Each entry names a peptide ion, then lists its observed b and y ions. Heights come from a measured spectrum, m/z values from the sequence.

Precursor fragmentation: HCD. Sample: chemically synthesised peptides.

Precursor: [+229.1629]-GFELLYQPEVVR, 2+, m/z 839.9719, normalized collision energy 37
175.119=73 [y1]
274.187=11 [y2]
287.192=35 [b1]
373.256=34 [y3]
434.260=26 [b2]
563.303=84 [b3]
599.351=39 [y5]
676.387=80 [b4]
727.410=16 [y6]
789.471=100 [b5]
890.473=32 [y7]
952.534=44 [b6]
1003.557=25 [y8]
1080.593=45 [b7]
1116.641=27 [y9]
1245.684=13 [y10]
1306.688=7 [b9]
1392.752=8 [y11]
1405.756=3 [b10]
1504.825=10 [b11]

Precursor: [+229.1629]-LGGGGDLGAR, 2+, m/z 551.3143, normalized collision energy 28
175.119=12 [y1]
303.178=1 [y3]
343.254=12 [b1]
400.276=2 [b2]
416.262=100 [y4]
457.297=1 [b3]
686.367=84 [b6]
702.353=3 [y8]
759.374=17 [y9]
799.451=6 [b7]
856.473=5 [b8]
927.510=8 [b9]

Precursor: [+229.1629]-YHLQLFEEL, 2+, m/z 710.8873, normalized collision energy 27
132.102=6 [y1]
261.145=5 [y2]
386.221=43 [b4++]
390.187=8 [y3]
393.234=2 [b1]
442.763=77 [b5++]
516.297=35 [b6++]
530.292=10 [b2]
537.255=7 [y4]
580.819=97 [b7++]
643.377=16 [b3]
645.340=100 [b8++]
650.340=4 [y5]
771.435=27 [b4]
778.398=2 [y6]
884.519=28 [b5]
1031.588=16 [b6]
1160.630=11 [b7]
1289.673=1 [b8]

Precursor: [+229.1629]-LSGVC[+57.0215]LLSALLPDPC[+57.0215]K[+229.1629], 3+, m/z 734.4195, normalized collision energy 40
317.183=24 [y3++]
343.254=22 [b1]
374.697=3 [y4++]
376.276=25 [y1]
487.308=8 [b3]
536.306=14 [y2]
586.376=33 [b4]
615.342=2 [y9++]
633.359=100 [y3]
746.407=68 [b5]
748.386=9 [y4]
845.439=33 [y5]
859.491=44 [b6]
958.523=2 [y6]
972.575=10 [b7]
1059.607=8 [b8]
1130.644=7 [b9]
1243.728=4 [b10]

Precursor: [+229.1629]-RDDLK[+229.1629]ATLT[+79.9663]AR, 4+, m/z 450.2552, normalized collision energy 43
175.119=51 [y1]
193.639=11 [b1++]
246.156=21 [y2]
251.153=30 [b2++]
308.666=100 [b3++]
362.894=8 [b5+++]
365.208=4 [b4++]
386.573=8 [b6+++]
420.255=11 [b7+++]
457.950=3 [b8+++]
501.298=6 [b2]
543.837=5 [b5++]
579.356=4 [b6++]
616.325=7 [b3]
629.880=4 [b7++]
729.409=8 [b4]

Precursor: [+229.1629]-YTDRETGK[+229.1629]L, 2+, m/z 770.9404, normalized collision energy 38
393.234=20 [b1]
466.790=100 [y6++]
489.360=7 [y2]
494.281=8 [b2]
546.381=13 [y3]
574.827=6 [y8++]
609.308=59 [b3]
647.429=24 [y4]
705.393=36 [b8++]
765.409=12 [b4]
776.472=23 [y5]
894.452=6 [b5]
932.573=27 [y6]
995.500=3 [b6]
1052.521=4 [b7]
1148.647=6 [y8]

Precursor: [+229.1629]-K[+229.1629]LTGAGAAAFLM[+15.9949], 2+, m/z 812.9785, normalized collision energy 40
166.053=41 [y1]
279.137=22 [y2]
426.206=2 [y3]
493.824=48 [b6++]
529.342=95 [b7++]
564.861=100 [b8++]
587.428=17 [b1]
600.379=39 [b9++]
673.913=2 [b10++]
700.512=5 [b2]
801.560=4 [b3]
858.581=4 [b4]
929.618=5 [b5]
986.640=8 [b6]
1057.677=11 [b7]
1128.714=12 [b8]
1199.751=6 [b9]
1346.820=1 [b10]

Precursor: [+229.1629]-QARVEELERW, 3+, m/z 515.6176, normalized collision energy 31
205.097=18 [y1]
293.187=28 [b3++]
358.229=15 [b1]
361.198=21 [y2]
407.243=27 [b5++]
429.266=16 [b2]
471.764=50 [b6++]
490.241=14 [y3]
528.306=28 [b7++]
592.827=100 [b8++]
594.312=10 [y9++]
603.325=41 [y4]
732.367=42 [y5]
861.410=46 [y6]
960.479=24 [y7]

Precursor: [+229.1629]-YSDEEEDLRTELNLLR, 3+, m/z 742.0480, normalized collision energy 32
175.119=16 [y1]
564.348=100 [y9++]
595.292=12 [b3]
621.862=4 [y10++]
628.414=4 [y5]
686.383=4 [y11++]
724.335=4 [b4]
798.865=4 [b11++]
815.426=8 [y13++]
853.378=4 [b5]
858.504=8 [y7]
912.428=8 [b13++]
968.971=8 [b14++]
1025.513=8 [b15++]
1097.447=40 [b7]

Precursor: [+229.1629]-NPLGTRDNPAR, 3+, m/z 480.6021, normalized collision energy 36
172.108=2 [y3++]
175.119=73 [y1]
229.130=1 [y4++]
246.156=3 [y2]
343.209=23 [y3]
344.213=90 [b1]
364.694=2 [y6++]
415.217=3 [y7++]
434.764=5 [b6++]
441.266=6 [b2]
457.252=40 [y4]
492.277=34 [b7++]
500.270=1 [y9++]
548.797=35 [y10++]
549.299=100 [b8++]
554.350=16 [b3]
572.279=17 [y5]
597.825=17 [b9++]
611.371=13 [b4]
633.344=34 [b10++]
829.427=3 [y7]
886.449=1 [y8]
1097.590=1 [b8]

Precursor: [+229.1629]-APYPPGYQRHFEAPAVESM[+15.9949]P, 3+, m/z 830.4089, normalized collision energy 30
116.071=16 [y1]
263.106=15 [y2]
301.207=25 [b1]
350.138=9 [y3]
479.181=3 [y4]
561.323=22 [b3]
630.340=6 [b9++]
649.286=3 [y6]
658.376=2 [b4]
698.870=9 [b10++]
772.404=12 [b11++]
836.925=49 [b12++]
872.444=100 [b13++]
920.970=15 [b14++]
956.489=65 [b15++]
1006.023=48 [b16++]
1070.544=45 [b17++]
1114.060=19 [b18++]
1187.578=4 [b19++]

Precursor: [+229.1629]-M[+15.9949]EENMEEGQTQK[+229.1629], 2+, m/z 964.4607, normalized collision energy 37
376.276=100 [y1]
377.206=16 [b1]
504.334=58 [y2]
506.248=7 [b2]
605.382=73 [y3]
635.291=10 [b3]
733.441=16 [y4]
749.334=16 [b4]
790.462=90 [y5]
919.505=59 [y6]
1009.417=11 [b6]
1048.547=39 [y7]
1138.459=10 [b7]
1179.588=27 [y8]
1195.481=6 [b8]
1293.631=34 [y9]
1422.673=24 [y10]
1551.716=25 [y11]

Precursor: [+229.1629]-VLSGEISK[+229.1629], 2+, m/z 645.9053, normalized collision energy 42
329.239=100 [b1]
376.276=49 [y1]
442.323=42 [b2]
463.308=57 [y2]
529.355=19 [b3]
576.392=28 [y3]
586.376=11 [b4]
705.434=7 [y4]
715.419=54 [b5]
762.456=17 [y5]
828.503=14 [b6]
849.488=29 [y6]
915.535=8 [b7]
962.572=29 [y7]